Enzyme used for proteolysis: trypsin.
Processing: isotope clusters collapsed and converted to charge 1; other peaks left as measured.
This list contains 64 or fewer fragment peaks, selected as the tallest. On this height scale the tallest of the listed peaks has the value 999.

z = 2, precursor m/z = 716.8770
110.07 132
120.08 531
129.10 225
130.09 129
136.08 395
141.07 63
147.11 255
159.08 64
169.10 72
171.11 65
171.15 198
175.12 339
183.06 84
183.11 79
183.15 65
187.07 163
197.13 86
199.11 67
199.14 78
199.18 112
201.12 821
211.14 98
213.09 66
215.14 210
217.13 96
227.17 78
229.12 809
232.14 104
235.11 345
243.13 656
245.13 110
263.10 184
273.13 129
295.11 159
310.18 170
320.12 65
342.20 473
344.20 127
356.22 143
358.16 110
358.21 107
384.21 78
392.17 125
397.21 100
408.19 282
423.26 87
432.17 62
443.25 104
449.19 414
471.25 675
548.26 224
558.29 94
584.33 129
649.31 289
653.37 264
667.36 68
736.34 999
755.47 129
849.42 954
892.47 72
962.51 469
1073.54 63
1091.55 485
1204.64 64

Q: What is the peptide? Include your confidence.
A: DIIEILSTVGC(+57.02)GR
Reliability: 0.99

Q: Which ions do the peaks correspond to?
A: {"175.12": "y1", "232.14": "y2", "392.17": "y3", "449.19": "y4", "548.26": "y5", "649.31": "y6", "736.34": "y7", "849.42": "y8", "962.51": "y9", "1091.55": "y10", "1204.64": "y11", "229.12": "b2", "342.20": "b3", "471.25": "b4", "584.33": "b5", "432.17": "y4-NH3", "1073.54": "y10-H2O", "201.12": "a2", "443.25": "a4", "199.18": "II-CO internal", "215.14": "IE-CO internal", "227.17": "II internal", "243.13": "IE internal", "356.22": "IIE internal"}

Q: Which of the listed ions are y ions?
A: y1, y2, y3, y4, y5, y6, y7, y8, y9, y10 and y11.

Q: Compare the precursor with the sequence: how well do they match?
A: The error is +0.2 ppm relative to the theoretical m/z of 716.8769.

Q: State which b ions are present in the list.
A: b2, b3, b4 and b5.